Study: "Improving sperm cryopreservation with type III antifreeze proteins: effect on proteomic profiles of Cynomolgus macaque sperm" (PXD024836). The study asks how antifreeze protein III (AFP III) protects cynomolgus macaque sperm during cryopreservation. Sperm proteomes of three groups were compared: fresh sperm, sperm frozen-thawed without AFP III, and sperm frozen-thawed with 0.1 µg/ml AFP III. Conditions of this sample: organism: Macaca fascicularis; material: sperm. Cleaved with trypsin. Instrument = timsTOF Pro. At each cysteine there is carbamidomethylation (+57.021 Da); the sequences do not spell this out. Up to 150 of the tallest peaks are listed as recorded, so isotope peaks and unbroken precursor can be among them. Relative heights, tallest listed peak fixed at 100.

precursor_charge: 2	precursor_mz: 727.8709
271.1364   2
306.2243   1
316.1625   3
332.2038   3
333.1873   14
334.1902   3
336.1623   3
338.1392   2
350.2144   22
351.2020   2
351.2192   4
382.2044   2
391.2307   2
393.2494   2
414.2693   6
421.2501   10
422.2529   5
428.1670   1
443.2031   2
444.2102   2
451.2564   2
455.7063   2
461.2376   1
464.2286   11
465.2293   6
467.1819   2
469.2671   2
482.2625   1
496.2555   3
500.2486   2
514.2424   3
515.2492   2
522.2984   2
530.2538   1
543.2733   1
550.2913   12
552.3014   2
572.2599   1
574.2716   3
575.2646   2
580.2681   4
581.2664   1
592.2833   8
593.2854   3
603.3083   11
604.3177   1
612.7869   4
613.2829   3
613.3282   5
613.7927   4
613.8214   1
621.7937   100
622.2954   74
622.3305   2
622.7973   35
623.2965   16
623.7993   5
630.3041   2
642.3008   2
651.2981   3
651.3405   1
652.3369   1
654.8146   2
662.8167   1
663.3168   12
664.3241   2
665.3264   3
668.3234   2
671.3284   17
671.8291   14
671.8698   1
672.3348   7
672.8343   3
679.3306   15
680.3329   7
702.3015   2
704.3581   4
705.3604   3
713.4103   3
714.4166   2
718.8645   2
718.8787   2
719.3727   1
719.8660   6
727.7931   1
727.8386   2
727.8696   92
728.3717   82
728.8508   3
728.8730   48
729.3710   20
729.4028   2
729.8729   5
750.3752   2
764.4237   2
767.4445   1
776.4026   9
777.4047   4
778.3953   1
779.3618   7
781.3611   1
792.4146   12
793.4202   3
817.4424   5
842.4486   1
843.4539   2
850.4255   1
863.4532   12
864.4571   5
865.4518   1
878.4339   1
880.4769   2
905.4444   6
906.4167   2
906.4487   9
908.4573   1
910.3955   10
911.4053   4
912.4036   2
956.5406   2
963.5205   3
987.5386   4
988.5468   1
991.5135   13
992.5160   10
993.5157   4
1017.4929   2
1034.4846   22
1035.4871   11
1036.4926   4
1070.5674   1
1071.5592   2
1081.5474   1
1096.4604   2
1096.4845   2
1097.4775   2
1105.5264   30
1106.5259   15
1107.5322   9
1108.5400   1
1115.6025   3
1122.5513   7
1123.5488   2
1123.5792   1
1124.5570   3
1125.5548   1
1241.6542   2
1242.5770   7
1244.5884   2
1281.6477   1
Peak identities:
ion	m/z
y2	333.1873
y3	464.2286
y4	592.2833
y5	663.3168
y6	776.4026
y7	905.4444
y8	1034.4846
y9	1105.5264
y10	1242.5770
y10(2+)	621.7937
y11(2+)	671.3284
b3	350.2144
b4	421.2501
b5	550.2913
b6	679.3306
b7	792.4146
b8	863.4532
b9	991.5135
b9(2+)	496.2555
b10	1122.5513
b11(2+)	654.8146
y2-NH3	316.1625
y4-H2O	574.2716
y4-NH3	575.2646
y10-H2O(2+)	612.7869
y11-NH3(2+)	662.8167
b3-H2O	332.2038
a5	522.2984
a6	651.3405
a7	764.4237
a9	963.5205
p-H2O(2+)	718.8645
p(2+)	727.8696
int(HAE)	338.1392
int(HAEE)	467.1819
y2+i	334.1902
b3+i	351.2192
b4+i	422.2529
y3+i	465.2293
y4+i	593.2854
y10-H2O(2+)+i	613.2829
y10(2+)+i	622.2954
y10(2+)+2i	622.7973
y10(2+)+3i	623.2965
y5+i	664.3241
y11(2+)+i	671.8291
y11(2+)+2i	672.3348
y11(2+)+3i	672.8343
b6+i	680.3329
p-H2O(2+)+i	719.3727
p(2+)+i	728.3717
p(2+)+2i	728.8730
p(2+)+3i	729.3710
y6+i	777.4047
b7+i	793.4202
b8+i	864.4571
b9+i	992.5160
b9+2i	993.5157
y8+i	1035.4871
y8+2i	1036.4926
y9+i	1106.5259
y9+2i	1107.5322
y9+3i	1108.5400
b10+i	1123.5488
Shortlist:
* IVHAEELAQMWK, probability 0.99
PTMs: none
Molecular formula: C66H103N17O18S
Mass error: -7.9 ppm
Bonds covered: 11 of 11
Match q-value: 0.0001